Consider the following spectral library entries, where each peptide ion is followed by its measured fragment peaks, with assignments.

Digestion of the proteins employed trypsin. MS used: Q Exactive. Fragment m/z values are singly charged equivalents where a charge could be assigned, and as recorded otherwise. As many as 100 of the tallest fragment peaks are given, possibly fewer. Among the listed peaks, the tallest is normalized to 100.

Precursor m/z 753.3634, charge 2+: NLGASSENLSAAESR
(200.139 100) [a2]
(228.134 70) [b2]
(620.296 45) [y6]
(1278.590 41) [y13]
(285.155 39) [b3]
(1150.526 36) [y11]
(262.150 28) [y2]
(847.427 23) [y8]
(976.463 18) [y9]
(1063.496 18) [y10]
(183.112 17)
(533.266 15) [y5]
(733.379 15) [y7]
(462.230 13) [y4]
(211.108 13) [b2-NH3]
(155.117 12)
(1221.552 12) [y12]
(358.221 8)
(356.192 8) [b4]
(1064.486 7)
(268.130 7) [b3-NH3]
(129.066 6) [int. GA]
(848.419 5)
(226.118 5)
(175.119 5) [y1]
(311.172 4)
(171.112 4) [int. LG]
(426.200 4) [b5-NH3]
(216.097 4) [int. GAS]
(101.071 4) [int. GA-CO]
(339.166 4) [b4-NH3]
(141.102 4)
(391.194 3) [y3]
(408.187 3)
(270.145 3)
(242.148 3) [int. LGA]
(159.076 3) [int. AS]
(252.134 2)
(217.081 2) [int. SE]
(198.086 2) [int. GAS-H2O]
(398.200 2)
(147.114 2)
(199.071 2) [int. SE-H2O]
(1114.465 2)
(138.091 2)
(297.157 2)
(725.308 2)
(1260.580 2) [y13-H2O]
(153.067 2)
(701.328 2)
(774.419 2)
(169.097 2)
(495.221 2)
(327.166 2)
(331.124 2) [int. SEN]
(310.139 1)
(102.055 1) [Imm-E]
(157.060 1)
(622.274 1)
(135.657 1)
(932.209 1)
(180.963 1)
(145.664 1)
(157.445 1)
(126.056 1)
(124.822 1)
(129.143 1)
Match confidence: 99%

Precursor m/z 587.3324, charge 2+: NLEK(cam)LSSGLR
(200.138 100) [a2]
(632.369 81) [y6]
(946.526 75) [y8]
(519.287 74) [y5]
(817.483 61)
(169.096 49)
(228.133 36) [b2]
(141.102 32)
(1069.592 25)
(175.118 25) [y1]
(1059.613 24) [y9]
(268.164 23)
(817.490 21) [y7]
(357.175 21) [b3]
(183.112 20) [int. LS-H2O]
(129.102 20)
(280.128 20)
(578.819 19) [precursor-NH3(2+)]
(399.258 19)
(186.123 18)
(155.118 16)
(458.296 16)
(1052.566 14)
(110.071 14)
(136.075 13)
(130.086 12)
(432.256 12) [y4]
(1128.631 10)
(298.139 9)
(464.763 9) [y8-H2O(2+)]
(231.169 8)
(211.106 7) [b2-NH3]
(252.132 7)
(465.255 7) [y8-NH3(2+)]
(217.154 6)
(438.237 6)
(120.081 6)
(345.223 6) [y3]
(655.372 6) [b5]
(212.138 6)
(158.092 5) [y1-NH3]
(133.043 5)
(143.118 5) [int. GL-CO]
(478.760 5)
(189.087 5)
(201.123 5) [int. LS]
(559.339 5)
(102.055 5) [Imm-E]
(569.811 5)
(428.247 4) [int. LEK(cam)]
(147.112 4)
(240.134 4)
(270.143 4)
(159.076 4)
(442.248 4)
(113.107 4)
(928.505 4)
(421.208 3)
(786.468 3)
(300.116 3)
(217.080 3)
(187.072 3)
(268.135 3)
(112.087 3) [Imm-R-NH3]
(171.148 3)
(157.096 3)
(297.156 3)
(175.106 3)
(339.166 3) [b3-H2O]
(115.086 2)
(534.286 2)
(541.328 2)
(286.138 2)
(215.139 2) [int. LE-CO]
(234.143 2)
(171.112 2) [int. GL]
(102.821 2)
(248.161 2)
(288.202 2) [y2]
(159.237 2)
(203.102 2)
(197.090 2)
(513.291 2)
(243.134 2) [int. LE]
(632.271 2)
(136.054 2)
(187.145 2)
Match confidence: 90%